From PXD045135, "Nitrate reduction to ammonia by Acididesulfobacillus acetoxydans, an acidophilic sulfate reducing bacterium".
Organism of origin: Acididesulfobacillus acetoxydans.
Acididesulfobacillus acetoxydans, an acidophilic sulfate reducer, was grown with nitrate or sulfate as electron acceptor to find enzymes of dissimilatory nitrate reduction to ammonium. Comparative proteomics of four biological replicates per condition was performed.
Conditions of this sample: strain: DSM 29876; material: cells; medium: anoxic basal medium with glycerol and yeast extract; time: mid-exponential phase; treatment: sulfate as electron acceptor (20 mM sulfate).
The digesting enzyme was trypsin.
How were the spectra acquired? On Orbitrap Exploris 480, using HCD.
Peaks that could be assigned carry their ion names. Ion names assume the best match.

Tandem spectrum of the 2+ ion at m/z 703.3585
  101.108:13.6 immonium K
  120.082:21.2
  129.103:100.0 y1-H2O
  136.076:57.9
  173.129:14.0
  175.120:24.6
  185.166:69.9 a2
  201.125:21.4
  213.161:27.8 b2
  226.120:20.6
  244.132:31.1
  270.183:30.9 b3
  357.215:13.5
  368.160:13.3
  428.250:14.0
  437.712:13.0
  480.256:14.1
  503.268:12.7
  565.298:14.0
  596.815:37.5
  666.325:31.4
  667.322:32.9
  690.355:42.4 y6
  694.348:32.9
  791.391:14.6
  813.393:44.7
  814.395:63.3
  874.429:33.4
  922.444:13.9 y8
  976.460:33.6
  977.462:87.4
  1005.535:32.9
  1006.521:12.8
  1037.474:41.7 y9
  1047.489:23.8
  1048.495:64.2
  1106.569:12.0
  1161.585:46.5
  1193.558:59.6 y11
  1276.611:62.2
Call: VIGVDMTPEMVSK (confident)
PTMs: none
Mass error: +2.3 ppm
Intensity explained: 30%
Bonds covered: 5 of 12
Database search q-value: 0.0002
Organism: Acididesulfobacillus acetoxydans
Another precursor seems to contribute: KDLAYFGEFGTR [z=2] - 175.120 (y1), 244.132 (b2), 357.215 (b3), 428.250 (b4), 480.256 (y4), 666.325 (y6), 813.393 (y7), 976.460 (y8), 1047.489 (y9)